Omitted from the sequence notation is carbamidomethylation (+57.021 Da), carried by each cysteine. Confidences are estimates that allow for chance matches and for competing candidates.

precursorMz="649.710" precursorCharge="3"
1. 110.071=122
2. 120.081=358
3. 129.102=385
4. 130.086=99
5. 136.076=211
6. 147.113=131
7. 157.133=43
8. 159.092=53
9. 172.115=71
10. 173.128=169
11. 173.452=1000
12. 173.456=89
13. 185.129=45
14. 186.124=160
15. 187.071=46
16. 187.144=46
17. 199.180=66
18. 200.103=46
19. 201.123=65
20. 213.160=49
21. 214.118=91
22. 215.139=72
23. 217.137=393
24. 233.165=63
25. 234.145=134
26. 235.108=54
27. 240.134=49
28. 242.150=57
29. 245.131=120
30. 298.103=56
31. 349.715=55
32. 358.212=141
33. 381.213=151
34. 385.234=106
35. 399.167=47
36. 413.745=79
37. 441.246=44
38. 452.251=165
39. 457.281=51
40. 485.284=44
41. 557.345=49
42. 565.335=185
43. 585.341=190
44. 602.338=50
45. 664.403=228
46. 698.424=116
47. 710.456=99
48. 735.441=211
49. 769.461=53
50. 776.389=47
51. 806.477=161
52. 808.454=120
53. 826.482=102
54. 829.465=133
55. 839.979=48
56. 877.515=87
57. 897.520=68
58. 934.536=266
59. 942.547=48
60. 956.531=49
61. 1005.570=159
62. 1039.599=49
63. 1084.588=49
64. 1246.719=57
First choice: MLPFIVGALAGAAAVIAFSK
Confidence: high, 99%
Close rivals: nothing close
Molecular formula: C93H151N21O22S
Calculated mass: 1946.1063 Da
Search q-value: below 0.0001
Protein match: YtxH-like protein (SMUL_2751, A0AA86E0I8)
Order taken from the database: M1-L2, P3-I5, G7-A8
Assigned peaks:
217.14	a(2)
129.10	y(1)-H2O
120.08	F immonium
934.54	y(10)
664.40	y(6)
735.44	y(7)
585.34	internal PFIVGA
565.34	y(5)
452.25	y(4)
806.48	y(8)
1005.57	y(11)
381.21	y(3)
358.21	internal LPF
234.15	y(2)
829.47	b(8)
147.11	y(1)
245.13	b(2)
130.09	y(1)-NH3
214.12	internal AAA
877.52	y(9)
1246.72	y(14)
242.15	internal GAL
457.28	internal PFIV
602.34	b(5)
942.55	b(9)
200.10	internal AGA

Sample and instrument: Species listed for the study: Sulfurospirillum multivorans and Sulfurospirillum cavolei NBRC 109482. Experimental condition: material: cells; extract: crude extract, short SDS gel cleanup. Digestion of the proteins employed trypsin. Mass spectrometer: Orbitrap Fusion. Fragmentation method: HCD.